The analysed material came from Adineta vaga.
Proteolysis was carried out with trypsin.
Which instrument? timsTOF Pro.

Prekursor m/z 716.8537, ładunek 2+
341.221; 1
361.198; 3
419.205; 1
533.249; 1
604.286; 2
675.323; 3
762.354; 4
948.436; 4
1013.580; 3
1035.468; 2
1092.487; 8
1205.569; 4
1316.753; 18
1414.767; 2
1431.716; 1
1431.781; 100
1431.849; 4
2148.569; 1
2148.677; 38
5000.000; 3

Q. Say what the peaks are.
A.
y2: 361.20
y4: 533.25
y5: 604.29
y6: 675.32
y7: 762.35
y8: 948.44
y9: 1035.47
y10: 1092.49
y11: 1205.57
b3: 341.22

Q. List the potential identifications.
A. NLIGSWSAAGDWR
Certainty: secure
Close rivals: n/a

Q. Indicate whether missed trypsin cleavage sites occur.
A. None present.